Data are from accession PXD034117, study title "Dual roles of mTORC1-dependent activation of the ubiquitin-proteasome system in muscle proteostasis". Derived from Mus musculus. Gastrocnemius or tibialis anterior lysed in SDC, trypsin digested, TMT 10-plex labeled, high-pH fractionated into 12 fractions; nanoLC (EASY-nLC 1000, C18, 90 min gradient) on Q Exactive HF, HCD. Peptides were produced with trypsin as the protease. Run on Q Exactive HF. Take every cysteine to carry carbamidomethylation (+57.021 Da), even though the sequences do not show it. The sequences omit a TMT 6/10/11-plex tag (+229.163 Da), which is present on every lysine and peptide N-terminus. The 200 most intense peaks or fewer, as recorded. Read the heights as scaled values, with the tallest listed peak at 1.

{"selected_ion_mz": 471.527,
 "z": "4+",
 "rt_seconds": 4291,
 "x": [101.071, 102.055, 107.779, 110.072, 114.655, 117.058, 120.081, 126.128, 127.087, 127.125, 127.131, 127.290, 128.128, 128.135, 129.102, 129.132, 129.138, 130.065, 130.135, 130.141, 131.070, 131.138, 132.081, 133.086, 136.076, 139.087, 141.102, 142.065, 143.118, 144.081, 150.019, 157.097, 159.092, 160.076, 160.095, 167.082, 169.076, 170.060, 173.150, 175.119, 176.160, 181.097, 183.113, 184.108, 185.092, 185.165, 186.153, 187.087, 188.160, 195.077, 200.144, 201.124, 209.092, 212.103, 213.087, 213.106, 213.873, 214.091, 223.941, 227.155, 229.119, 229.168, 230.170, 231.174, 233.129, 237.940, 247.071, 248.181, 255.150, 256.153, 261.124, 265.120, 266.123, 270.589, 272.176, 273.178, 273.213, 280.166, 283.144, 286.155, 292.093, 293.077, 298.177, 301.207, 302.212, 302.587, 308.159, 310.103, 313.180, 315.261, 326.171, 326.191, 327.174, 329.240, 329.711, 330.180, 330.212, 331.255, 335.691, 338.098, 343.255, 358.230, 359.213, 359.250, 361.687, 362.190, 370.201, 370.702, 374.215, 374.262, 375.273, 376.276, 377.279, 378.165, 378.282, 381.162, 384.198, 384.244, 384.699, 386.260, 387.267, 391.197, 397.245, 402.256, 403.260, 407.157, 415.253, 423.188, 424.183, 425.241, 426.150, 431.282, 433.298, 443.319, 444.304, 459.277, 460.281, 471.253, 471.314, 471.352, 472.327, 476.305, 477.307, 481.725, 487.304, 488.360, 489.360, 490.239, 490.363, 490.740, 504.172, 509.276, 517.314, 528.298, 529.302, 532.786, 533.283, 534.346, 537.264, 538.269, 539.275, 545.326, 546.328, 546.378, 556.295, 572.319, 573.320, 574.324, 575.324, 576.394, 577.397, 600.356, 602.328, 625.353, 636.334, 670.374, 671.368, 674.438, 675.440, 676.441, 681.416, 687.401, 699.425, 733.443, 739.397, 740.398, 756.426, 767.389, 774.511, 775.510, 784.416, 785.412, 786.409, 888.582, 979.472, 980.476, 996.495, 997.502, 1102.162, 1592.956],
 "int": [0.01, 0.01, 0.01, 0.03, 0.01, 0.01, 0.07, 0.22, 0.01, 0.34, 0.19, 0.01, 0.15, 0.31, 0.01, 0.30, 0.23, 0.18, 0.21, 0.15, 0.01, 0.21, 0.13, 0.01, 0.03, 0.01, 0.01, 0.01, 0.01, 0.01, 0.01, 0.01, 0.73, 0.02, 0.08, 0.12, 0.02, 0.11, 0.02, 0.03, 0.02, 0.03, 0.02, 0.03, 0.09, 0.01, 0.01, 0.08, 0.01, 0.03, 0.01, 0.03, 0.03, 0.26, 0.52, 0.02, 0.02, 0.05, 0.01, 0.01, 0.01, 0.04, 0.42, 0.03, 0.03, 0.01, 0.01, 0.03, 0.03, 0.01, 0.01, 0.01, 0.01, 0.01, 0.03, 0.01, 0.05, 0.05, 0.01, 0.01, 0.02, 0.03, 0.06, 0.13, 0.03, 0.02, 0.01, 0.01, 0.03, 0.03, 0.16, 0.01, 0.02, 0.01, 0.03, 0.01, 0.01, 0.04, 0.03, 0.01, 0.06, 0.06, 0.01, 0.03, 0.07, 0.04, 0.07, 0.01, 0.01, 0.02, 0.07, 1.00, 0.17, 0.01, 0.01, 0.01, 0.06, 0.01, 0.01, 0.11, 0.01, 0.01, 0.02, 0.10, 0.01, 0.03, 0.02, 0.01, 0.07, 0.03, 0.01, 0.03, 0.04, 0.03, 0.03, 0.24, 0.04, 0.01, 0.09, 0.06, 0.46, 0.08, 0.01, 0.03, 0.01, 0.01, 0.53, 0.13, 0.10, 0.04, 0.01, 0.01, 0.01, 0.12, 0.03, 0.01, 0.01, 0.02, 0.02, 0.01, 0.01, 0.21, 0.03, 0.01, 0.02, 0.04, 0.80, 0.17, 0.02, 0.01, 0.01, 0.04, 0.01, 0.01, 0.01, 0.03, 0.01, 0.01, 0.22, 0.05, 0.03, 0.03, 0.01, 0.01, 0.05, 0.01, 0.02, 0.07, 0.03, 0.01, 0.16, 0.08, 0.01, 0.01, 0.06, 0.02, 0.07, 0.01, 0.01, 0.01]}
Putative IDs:
1. ATGNPNPDIVWLK (99%)
Mods: only the fixed ones | Intensity explained: 70% | Bonds covered: 11 of 12 | Taxon: Mus musculus | Precursor neutral mass: 1882.079 Da | Order taken from the database: P7-D8
Peak assignments: 376.276 (y1 +K), 489.360 (y2 +L), 675.440 (y3 +W), 774.511 (y4 +V), 444.304 (y5^2+ +I), 301.207 (b1 +A), 402.256 (b2 +T), 459.277 (b3 +G), 573.320 (b4 +N), 670.374 (b5 +P), 784.416 (b6 +N), 996.495 (b8 +PD), 359.250 (y1-NH3), 471.352 (y2-H2O), 329.711 (y3-NH3^2+), 384.244 (b2-H2O), 556.295 (b4-NH3), 767.389 (b6-NH3), 979.472 (b8-NH3), 273.213 (a1), 374.262 (a2), 431.282 (a3), 545.326 (a4), 756.426 (a6), 184.108 (NP-CO internal), 185.092 (PD-CO internal), 201.124 (DI-CO internal), 212.103 (NP internal), 213.087 (PD internal), 229.119 (DI internal), 286.155 (VW internal), 326.171 (PDI internal), 424.183 (PNPD internal), 425.241 (PDIV internal), 537.264 (PNPDI internal), 636.334 (PNPDIV internal), 159.092 (immonium W), 230.170 (intact tag), 126.128 (reporter ion), 127.125 (reporter ion), 127.131 (reporter ion), 128.128 (reporter ion), 128.135 (reporter ion), 129.132 (reporter ion), 129.138 (reporter ion), 130.135 (reporter ion), 130.141 (reporter ion), 131.138 (reporter ion), 160.095 (immonium W M+1), 213.106 (NP internal M+1), 214.091 (PD internal M+1), 231.174 (intact tag M+1), 302.212 (b1 M+1), 327.174 (PDI internal M+1), 330.212 (y3-NH3^2+ M+1), 377.279 (y1 M+1), 378.282 (y1 M+2), 403.260 (b2 M+1), 460.281 (b3 M+1), 490.363 (y2 M+1), 538.269 (PNPDI internal M+1), 546.328 (a4 M+1), 574.324 (b4 M+1), 575.324 (b4 M+2), 676.441 (y3 M+1), 775.510 (y4 M+1), 980.476 (b8-NH3 M+1), 997.502 (b8 M+1)